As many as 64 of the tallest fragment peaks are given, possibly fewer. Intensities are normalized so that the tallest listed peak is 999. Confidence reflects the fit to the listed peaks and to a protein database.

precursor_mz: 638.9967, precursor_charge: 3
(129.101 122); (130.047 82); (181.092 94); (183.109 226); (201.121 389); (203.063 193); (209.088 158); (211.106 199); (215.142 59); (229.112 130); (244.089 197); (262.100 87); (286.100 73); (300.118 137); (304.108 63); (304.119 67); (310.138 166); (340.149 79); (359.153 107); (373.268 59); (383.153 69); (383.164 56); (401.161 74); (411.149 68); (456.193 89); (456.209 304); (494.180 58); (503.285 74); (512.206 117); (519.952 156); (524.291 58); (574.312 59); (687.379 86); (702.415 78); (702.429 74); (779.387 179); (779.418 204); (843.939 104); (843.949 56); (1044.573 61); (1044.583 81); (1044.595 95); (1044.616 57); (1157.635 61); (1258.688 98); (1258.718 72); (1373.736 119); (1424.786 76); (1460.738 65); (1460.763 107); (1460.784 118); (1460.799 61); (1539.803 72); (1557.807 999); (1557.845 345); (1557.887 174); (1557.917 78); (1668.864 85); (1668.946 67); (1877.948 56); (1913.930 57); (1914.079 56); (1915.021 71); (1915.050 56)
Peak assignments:
y2: 262.10
y4: 503.29
y5: 574.31
y6: 702.42
y9: 1044.57
y10: 1157.64
y11: 1258.69
y12: 1373.74
y12^2+: 687.38
y13: 1460.76
y14: 1557.81
y14^2+: 779.42
y15^2+: 843.94
b2: 229.11
y2-H2O: 244.09
y14-H2O: 1539.80
y15-H2O: 1668.86
b2-H2O: 211.11
b3-H2O: 340.15
a2: 201.12
SD internal: 203.06
TI internal: 215.14
SDT-H2O internal: 286.10
PSD internal: 300.12
SDT internal: 304.12
PSDT internal: 401.16
Putative IDs:
  EVEPSDTIENVKAKIQD	99%
Modified residues: none | Elemental formula: C81H135N21O32 | Precursor mass error: +5.3 ppm | Intensity explained: 50% | Cleavages seen: 11 of 16 | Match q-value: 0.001 | Measured neutral mass: 1913.968 Da | Stretches of unproven order: E1-V2, E9-V11, K14-I15, Q16-D17

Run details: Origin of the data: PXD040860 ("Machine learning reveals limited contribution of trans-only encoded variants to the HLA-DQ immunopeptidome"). Species: Homo sapiens. Sample details: run type: fraction series; strain: IHW09060; material: HLA-homozygous B lymphoblastoid cells; medium: RPMI with 15% fetal bovine serum and sodium pyruvate; extract: HLA-DQ-bound peptides (SPVL3 antibody affinity eluate); fraction: RP-HPLC fraction 20. Enzyme field: none; sample not digested. Measurements were performed with TripleTOF 5600 as the instrument.